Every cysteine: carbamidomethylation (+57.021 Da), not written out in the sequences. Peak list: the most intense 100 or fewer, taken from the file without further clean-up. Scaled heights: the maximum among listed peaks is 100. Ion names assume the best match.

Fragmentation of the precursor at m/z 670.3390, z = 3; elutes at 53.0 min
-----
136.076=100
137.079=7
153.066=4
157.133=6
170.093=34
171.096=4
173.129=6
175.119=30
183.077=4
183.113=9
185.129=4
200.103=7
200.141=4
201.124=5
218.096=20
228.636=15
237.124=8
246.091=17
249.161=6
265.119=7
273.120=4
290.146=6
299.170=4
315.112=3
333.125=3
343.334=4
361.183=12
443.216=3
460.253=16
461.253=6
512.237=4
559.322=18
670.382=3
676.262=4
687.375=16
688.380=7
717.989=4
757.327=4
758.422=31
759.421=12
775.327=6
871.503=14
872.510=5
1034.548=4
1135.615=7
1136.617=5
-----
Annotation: 175.119 = y1, 290.146 = y2, 361.183 = y3, 460.253 = y4, 559.322 = y5, 687.375 = y6, 758.422 = y7, 871.503 = y8, 1135.615 = y10, 246.091 = b2, 333.125 = b3, 676.262 = b6, 775.327 = b7, 273.120 = y2-NH3, 315.112 = b3-H2O, 757.327 = b7-H2O, 218.096 = a2, 157.133 = int IA-CO, 173.129 = int SL-CO, 183.113 = int SL-H2O, 185.129 = int IA, 200.103 = int AQ, 201.124 = int SL, 237.124 = int TY-CO, 265.119 = int TY, 299.170 = int AQV, 443.216 = int LDDV, 136.076 = immonium Y, 137.079 = immonium Y iso1, 461.253 = y4 iso1, 688.380 = y6 iso1, 759.421 = y7 iso1, 872.510 = y8 iso1, 1136.617 = y10 iso1
Top hit: NMSLDDVVTYIAQVVADR (99%)
Mods: none
Monoisotopic mass: 2007.9935 Da
Precursor mass error: +0.8 ppm
Bonds covered: 13 of 17
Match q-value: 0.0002
Neutral mass: 2007.995 Da

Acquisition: The enzyme used for digestion was trypsin. Recorded with HCD fragmentation (instrument: Q Exactive HF).